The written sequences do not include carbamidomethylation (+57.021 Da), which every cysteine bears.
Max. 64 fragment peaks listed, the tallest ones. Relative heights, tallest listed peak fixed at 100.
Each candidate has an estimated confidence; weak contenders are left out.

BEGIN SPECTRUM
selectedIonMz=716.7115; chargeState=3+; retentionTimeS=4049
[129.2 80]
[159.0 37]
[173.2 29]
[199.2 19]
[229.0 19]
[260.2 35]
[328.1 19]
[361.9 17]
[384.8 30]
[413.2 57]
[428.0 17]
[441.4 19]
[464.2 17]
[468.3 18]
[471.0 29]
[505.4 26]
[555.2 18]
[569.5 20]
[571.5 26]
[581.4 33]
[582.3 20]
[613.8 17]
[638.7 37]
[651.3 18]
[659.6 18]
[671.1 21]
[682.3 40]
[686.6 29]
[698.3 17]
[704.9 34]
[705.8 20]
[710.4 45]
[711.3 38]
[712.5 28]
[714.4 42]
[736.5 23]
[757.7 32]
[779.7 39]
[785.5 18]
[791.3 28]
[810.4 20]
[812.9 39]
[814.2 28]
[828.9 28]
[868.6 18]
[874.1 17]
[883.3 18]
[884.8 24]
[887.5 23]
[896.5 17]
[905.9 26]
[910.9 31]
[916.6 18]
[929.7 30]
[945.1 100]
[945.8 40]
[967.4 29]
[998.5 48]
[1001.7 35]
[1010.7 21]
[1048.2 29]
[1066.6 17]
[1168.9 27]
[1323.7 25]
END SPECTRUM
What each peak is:
* 260.2 = y2
* 1010.7 = y10
* 1323.7 = y13
* 910.9 = y18²⁺
* 659.6 = y19³⁺
* 173.2 = b2
* 710.4 = b7
* 413.2 = b8²⁺
* 757.7 = b16²⁺
* 814.2 = b17²⁺
* 887.5 = b18²⁺
* 945.1 = b19²⁺
* 1001.7 = b20²⁺
* 129.2 = y1-H2O
* 468.3 = b4-NH3
* 868.6 = a9
* 896.5 = y8 or b9
Shortlist:
  ATRRPGADAEIGGFGGLFDLK (confidence 0.99)
Modifications: none
Molecular formula: C95H150N28O29
Calculated monoisotopic mass: 2147.1124 Da
Share of listed intensity explained: 33%
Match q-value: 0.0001
Protein's organism: Methylorubrum extorquens

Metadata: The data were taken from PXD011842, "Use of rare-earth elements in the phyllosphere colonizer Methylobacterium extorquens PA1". Organism: Methylorubrum extorquens PA1. Sample conditions: strain: PA1; material: bacterial cells; setting: in planta (Arabidopsis thaliana phyllosphere). Cleaved with trypsin. Spectra were recorded on Orbitrap Fusion using HCD fragmentation. Expect fragment mass errors of up to 0.5 m/z.